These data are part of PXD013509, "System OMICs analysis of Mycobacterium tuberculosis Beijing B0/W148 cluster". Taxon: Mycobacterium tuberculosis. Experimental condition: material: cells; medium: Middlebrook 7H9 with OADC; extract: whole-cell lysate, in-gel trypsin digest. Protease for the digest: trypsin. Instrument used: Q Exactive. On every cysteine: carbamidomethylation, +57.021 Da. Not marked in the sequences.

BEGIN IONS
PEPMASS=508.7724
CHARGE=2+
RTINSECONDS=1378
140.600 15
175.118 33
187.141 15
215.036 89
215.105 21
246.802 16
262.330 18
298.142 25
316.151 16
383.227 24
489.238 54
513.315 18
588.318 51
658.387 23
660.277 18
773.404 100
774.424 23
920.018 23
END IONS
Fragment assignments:
ion	m/z
y1	175.118
y5	489.238
y6	588.318
b2	215.105
b3	316.151
b3-18	298.142
Sequence: VDTLVGAGER [firm]
Theoretical neutral mass: 1015.5298 Da; Mass error: +0.4 ppm; Backbone bonds with an ion: 5 of 9; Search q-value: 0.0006; Protein match: Probable molybdenum cofactor guanylyltransferase (mobA, P9WJQ9); Position in protein: 153-162; Organism: Mycobacterium tuberculosis; Residues the ladder does not order: V1-D2, G6-E9